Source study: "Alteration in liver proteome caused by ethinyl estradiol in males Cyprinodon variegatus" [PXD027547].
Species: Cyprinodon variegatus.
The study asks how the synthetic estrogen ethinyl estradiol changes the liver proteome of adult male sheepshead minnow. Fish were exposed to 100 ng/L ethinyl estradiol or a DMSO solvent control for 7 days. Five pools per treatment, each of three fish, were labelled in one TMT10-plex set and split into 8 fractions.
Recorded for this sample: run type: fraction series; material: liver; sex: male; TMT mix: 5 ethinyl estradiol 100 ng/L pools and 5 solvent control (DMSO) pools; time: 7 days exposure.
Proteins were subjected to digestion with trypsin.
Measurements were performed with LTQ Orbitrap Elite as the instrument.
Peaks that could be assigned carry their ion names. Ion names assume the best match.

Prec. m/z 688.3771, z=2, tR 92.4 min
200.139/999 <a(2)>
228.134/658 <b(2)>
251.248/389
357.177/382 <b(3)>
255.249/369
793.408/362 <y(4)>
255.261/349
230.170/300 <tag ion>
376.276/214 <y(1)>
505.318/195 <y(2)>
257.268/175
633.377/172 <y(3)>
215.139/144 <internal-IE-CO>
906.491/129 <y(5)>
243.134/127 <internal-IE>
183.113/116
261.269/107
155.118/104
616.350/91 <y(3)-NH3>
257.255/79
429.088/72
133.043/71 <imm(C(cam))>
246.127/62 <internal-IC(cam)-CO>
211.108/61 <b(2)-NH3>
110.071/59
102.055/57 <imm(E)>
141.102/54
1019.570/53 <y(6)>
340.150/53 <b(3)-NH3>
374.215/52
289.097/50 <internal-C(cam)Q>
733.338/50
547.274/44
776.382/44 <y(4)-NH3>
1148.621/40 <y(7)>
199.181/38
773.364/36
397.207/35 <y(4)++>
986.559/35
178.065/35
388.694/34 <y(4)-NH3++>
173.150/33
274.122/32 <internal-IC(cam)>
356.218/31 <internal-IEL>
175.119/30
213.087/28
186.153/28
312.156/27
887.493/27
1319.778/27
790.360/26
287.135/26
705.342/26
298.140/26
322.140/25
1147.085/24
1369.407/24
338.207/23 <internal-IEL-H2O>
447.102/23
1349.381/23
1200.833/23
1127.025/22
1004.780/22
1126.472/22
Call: NIELIC(cam)QEK(tmt)
Probability: 0.99
Explained intensity: 62%; Bond coverage: 7 of 8; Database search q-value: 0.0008; Measured neutral mass: 1374.740 Da